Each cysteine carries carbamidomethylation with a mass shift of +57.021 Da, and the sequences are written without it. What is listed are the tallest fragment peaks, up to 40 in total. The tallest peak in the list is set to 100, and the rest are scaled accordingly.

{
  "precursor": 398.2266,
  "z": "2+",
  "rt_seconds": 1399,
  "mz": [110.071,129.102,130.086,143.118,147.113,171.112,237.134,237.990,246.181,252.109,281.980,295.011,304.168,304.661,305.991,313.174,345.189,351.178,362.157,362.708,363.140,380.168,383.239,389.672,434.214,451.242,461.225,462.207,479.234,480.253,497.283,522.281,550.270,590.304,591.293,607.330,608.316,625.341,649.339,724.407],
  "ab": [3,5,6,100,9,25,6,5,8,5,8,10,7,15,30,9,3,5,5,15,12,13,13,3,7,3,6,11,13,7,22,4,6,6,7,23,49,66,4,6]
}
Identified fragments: a2+ at 143.118, y5+ at 625.341, y5-NH3+ at 608.316, b2+ at 171.112, y4+ at 497.283, y5-NH3++ at 304.661, y6++ at 362.708, y3+ at 383.239, VQNH internal at 479.234, QNH internal at 380.168, y1+ at 147.113, y5++ at 313.174, y2+ at 246.181, y4-NH3+ at 480.253, b5+ at 550.270, HV internal at 237.134, y6+ at 724.407, y1-NH3+ at 130.086, y1-H2O+ at 129.102, NH internal at 252.109, NHV internal at 351.178, a5+ at 522.281, b6+ at 649.339, imm H at 110.071
Top candidate: AVQNHVK
Posterior probability: 99%
Matched intensity: 74%
Bond coverage: 6 of 6
Protein match: Thioredoxin reductase 2, mitochondrial (TXNRD2, Q9NNW7)
Protein positions: 131-137
Precursor neutral mass: 794.439 Da
Residues whose order the peaks leave open: none

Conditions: The biological source of the sample is Homo sapiens. Fragmentation | HCD.